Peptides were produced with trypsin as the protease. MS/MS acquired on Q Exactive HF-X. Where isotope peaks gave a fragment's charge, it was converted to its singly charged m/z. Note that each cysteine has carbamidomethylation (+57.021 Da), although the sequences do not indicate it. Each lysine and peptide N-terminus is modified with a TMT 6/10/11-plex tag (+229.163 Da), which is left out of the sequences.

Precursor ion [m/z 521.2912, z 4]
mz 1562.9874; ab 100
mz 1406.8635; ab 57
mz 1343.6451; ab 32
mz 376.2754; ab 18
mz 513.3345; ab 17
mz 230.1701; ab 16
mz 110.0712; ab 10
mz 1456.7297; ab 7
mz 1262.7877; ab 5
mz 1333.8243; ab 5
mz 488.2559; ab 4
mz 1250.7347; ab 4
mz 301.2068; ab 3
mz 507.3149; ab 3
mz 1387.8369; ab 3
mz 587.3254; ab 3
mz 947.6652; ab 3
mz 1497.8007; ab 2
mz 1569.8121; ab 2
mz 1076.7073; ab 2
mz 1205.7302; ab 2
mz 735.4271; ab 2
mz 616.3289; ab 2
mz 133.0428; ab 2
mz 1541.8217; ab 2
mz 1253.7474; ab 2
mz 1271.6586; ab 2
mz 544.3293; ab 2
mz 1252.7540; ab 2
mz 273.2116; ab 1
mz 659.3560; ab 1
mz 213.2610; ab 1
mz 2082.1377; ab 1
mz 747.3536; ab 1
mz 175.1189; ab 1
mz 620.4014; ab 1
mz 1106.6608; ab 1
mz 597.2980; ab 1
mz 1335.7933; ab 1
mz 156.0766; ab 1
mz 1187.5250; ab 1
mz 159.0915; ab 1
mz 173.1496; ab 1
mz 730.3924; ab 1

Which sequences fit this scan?
EEVCPDRIDLIHK
Estimated probability: 99%

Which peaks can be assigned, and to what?
* 376.2754 = y1
* 513.3345 = y2
* 1335.7933 = y9
* 488.2559 = b2
* 587.3254 = b3
* 747.3536 = b4
* 1343.6451 = b9
* 1456.7297 = b10
* 1569.8121 = b11
* 1541.8217 = a11
* 2082.1377 = p
* 597.2980 = int PDRID
* 110.0712 = immonium H
* 133.0428 = immonium C(cam)
* 230.1701 = tag ion

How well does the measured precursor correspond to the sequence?
The calculated m/z equals 521.2909; accordingly, the error equals +0.6 ppm.

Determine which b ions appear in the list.
b2, b3, b4, b9, b10 and b11.

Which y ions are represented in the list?
y1, y2 and y9.